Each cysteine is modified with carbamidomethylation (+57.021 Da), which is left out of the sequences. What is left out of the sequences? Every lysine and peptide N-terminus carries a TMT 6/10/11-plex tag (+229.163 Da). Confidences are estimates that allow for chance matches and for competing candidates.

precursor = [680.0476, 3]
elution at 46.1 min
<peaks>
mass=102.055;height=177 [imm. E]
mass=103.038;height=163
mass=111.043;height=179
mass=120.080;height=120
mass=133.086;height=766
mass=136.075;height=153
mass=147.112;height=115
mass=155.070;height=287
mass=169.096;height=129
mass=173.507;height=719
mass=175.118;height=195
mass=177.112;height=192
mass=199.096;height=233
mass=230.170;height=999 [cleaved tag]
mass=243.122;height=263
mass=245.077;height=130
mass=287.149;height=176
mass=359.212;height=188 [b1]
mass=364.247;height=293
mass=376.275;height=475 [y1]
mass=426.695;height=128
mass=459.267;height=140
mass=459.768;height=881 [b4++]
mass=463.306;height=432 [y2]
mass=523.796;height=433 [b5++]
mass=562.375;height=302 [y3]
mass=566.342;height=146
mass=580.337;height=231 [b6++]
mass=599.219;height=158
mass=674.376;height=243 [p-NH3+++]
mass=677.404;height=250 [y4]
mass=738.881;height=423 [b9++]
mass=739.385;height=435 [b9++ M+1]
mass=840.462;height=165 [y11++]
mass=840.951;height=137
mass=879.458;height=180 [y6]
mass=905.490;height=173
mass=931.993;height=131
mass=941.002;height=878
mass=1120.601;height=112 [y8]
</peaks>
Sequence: ESKDQLSDDVSK (99%)
Calculated monoisotopic mass: 2037.1198 Da; Error: +0.5 ppm; Explained intensity: 50%; Bond coverage: 8 of 11; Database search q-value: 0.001; Organism: Homo sapiens; Stretches of unproven order: S2-D4, S7-D8

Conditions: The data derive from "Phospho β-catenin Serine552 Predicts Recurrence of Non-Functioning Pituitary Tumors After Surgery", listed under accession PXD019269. Organism: Homo sapiens. Sample conditions: material: pituitary tumour tissue; clinical group: non-functioning pituitary tumour; extract: TiO2 phosphopeptide enrichment; tmt channels: non-invasive/non-recurrent (126), invasive (127, 129), recurrent (130); fraction: bRPLC fraction 2. The proteins were cleaved with trypsin. Precursors were fragmented using HCD; instrument: LTQ Orbitrap.